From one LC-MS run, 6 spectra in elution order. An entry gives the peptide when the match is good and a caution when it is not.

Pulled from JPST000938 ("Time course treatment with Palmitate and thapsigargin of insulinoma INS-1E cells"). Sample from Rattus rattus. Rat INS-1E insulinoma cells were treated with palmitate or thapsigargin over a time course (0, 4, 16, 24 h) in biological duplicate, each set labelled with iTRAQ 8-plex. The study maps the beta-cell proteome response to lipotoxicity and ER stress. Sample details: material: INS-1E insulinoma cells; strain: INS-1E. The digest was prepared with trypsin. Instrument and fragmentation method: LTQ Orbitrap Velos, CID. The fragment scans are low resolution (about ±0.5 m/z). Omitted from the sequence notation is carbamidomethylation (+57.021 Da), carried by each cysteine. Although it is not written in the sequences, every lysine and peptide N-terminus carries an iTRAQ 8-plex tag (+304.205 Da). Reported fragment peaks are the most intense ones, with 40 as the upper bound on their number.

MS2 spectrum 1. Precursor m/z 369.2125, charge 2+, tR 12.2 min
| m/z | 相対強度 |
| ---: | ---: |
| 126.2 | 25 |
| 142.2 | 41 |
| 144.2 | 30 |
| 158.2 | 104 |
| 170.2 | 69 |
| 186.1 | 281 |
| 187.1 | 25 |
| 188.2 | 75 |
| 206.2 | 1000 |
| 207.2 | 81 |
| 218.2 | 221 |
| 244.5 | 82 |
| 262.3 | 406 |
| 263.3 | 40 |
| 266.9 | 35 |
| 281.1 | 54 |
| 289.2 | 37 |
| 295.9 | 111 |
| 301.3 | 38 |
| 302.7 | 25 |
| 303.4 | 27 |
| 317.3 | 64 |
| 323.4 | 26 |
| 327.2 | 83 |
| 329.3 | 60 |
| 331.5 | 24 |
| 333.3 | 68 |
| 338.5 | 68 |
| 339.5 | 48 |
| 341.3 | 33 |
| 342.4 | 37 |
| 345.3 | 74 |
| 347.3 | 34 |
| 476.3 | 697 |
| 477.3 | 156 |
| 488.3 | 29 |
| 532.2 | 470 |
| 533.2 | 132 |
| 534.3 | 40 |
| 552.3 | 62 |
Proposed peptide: unknown

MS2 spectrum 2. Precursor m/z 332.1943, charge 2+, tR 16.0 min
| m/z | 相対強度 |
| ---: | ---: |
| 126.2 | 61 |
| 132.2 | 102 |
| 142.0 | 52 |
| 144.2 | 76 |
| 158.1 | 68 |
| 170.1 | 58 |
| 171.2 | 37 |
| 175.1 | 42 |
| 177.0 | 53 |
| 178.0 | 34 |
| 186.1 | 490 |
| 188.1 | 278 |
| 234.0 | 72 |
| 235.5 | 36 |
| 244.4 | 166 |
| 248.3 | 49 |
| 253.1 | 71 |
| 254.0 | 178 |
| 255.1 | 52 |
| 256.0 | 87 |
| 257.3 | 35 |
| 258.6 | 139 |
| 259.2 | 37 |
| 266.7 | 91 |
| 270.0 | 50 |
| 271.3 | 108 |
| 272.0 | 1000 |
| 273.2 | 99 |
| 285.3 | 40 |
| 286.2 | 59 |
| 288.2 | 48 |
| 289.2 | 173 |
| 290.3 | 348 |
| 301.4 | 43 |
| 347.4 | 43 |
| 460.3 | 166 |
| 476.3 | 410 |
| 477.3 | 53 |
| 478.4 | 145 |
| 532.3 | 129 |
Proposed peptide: not identified

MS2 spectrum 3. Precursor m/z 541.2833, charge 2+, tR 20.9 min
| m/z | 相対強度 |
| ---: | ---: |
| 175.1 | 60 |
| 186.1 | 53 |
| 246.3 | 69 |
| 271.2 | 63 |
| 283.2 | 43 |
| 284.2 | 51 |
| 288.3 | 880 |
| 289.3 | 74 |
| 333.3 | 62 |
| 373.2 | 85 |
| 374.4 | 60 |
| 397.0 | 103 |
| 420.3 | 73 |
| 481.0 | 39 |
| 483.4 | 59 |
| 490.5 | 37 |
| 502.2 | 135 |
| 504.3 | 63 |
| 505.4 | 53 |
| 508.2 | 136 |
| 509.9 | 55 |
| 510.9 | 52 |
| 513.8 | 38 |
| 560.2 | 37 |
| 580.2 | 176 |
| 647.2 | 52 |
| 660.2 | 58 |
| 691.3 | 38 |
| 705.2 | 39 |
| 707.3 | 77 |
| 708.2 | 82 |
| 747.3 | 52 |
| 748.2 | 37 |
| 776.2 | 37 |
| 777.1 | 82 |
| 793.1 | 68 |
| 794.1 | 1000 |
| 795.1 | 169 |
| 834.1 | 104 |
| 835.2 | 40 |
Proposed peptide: unknown

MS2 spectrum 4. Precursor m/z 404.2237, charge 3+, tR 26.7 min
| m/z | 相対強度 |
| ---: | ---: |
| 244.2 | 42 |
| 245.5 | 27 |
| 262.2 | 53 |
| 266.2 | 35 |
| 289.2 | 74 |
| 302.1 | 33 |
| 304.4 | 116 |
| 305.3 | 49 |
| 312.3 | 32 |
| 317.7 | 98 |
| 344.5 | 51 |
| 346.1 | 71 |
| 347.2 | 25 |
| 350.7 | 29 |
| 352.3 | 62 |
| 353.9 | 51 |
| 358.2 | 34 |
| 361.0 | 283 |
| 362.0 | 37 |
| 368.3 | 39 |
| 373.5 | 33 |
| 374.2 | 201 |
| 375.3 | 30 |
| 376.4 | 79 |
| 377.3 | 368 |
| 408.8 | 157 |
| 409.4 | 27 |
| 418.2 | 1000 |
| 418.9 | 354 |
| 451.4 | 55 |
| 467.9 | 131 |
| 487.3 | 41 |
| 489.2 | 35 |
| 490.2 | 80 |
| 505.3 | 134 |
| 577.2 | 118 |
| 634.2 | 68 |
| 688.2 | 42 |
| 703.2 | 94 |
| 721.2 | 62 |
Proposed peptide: SLESIDSR
Certainty: very high
Theoretical neutral mass: 1209.6508 Da
Cleavages seen: 5 of 7
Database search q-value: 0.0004
Residues the ladder does not order: S1-L2, S7-R8
Labelled peaks: 262.2 -> y2 | 377.3 -> y3 | 490.2 -> y4 | 245.5 -> y4 2+ | 577.2 -> y5 | 289.2 -> y5 2+ | 505.3 -> b2 | 634.2 -> b3 | 317.7 -> b3 2+ | 361.0 -> b4 2+ | 418.2 -> b5 2+ | 487.3 -> b2-H2O | 408.8 -> b5-H2O 2+

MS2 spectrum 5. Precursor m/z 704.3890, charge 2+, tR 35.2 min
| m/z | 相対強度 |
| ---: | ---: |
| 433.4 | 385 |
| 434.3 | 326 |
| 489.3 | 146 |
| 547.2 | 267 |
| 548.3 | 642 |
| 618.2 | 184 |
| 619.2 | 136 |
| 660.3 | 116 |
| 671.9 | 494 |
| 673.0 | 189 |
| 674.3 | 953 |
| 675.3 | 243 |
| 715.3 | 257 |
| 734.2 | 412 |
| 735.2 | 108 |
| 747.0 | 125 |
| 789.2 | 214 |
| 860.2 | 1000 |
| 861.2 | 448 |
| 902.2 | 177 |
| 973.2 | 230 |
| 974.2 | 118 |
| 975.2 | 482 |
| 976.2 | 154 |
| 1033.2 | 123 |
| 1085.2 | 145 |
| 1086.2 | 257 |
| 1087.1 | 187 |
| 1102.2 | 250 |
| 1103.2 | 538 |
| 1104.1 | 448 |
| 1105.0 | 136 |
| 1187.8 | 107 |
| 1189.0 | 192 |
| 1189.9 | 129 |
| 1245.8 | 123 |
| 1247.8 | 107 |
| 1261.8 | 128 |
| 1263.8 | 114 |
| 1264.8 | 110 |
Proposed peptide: QDADSVITVR
Certainty: very high
Theoretical neutral mass: 1406.7672 Da
Cleavages seen: 4 of 9
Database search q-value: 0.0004
Residues the ladder does not order: S5-R10
Labelled peaks: 674.3 -> y6 | 789.2 -> y7 | 860.2 -> y8 | 975.2 -> y9 | 433.4 -> b1 | 548.3 -> b2 | 734.2 -> b4 | 902.2 -> b6-H2O | 675.3 -> y6 iso1 | 735.2 -> b4 iso1 | 861.2 -> y8 iso1 | 976.2 -> y9 iso1

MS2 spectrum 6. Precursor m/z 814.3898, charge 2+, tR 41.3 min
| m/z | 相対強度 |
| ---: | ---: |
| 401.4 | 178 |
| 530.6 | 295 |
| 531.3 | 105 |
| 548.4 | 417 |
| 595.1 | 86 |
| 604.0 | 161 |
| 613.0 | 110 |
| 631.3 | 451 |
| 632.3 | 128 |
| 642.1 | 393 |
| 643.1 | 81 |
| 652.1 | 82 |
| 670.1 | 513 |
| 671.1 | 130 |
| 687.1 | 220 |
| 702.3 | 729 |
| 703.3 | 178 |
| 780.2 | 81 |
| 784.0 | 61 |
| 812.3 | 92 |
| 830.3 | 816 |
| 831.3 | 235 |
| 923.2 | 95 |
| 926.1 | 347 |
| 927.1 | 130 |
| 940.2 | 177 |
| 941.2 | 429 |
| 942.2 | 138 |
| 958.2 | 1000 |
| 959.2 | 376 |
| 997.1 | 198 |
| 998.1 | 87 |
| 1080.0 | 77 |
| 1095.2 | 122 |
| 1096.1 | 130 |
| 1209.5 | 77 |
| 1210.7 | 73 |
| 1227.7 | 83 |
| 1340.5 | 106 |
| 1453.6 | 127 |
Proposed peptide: none found